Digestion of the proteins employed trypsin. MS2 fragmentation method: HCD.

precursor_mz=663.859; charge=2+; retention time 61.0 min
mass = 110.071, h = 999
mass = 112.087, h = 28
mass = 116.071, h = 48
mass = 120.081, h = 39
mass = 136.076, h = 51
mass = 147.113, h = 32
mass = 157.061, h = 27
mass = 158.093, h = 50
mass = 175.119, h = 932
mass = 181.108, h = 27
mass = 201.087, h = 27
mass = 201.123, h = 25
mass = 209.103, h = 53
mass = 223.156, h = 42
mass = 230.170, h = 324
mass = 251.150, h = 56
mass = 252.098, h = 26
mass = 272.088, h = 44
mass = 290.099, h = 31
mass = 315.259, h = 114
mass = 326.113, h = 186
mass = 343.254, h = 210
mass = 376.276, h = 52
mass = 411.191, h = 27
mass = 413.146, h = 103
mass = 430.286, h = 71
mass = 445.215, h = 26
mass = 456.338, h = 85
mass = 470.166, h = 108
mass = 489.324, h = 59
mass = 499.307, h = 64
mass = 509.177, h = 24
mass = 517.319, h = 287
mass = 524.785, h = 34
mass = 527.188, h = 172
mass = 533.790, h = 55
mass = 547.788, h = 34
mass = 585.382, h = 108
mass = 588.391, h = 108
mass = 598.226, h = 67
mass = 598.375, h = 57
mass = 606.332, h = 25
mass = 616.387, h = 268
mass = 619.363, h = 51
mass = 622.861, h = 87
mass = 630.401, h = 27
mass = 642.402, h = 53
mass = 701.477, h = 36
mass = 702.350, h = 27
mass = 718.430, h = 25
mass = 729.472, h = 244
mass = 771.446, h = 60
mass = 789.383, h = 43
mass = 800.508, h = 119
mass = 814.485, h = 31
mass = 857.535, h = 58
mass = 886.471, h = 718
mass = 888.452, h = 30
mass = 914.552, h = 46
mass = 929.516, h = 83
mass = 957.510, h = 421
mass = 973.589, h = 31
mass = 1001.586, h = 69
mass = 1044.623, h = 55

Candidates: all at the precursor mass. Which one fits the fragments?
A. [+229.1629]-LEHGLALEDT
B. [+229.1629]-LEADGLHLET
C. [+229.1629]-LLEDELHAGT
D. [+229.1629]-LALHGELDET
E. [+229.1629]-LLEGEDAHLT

Option E. Totals of matched b and y ions: 1 for A, 1 for B, 3 for C, 1 for D and 8 for E.

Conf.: 99%
Interpreted peaks: {"imm(H)": 110.071, "b6": 886.471, "b7": 957.510, "intact tag": 230.170, "b1": 343.254, "a1": 315.259, "b3": 585.382, "b2": 456.338, "a7": 929.516, "b5": 771.446, "b4": 642.402, "b8^2": 547.788}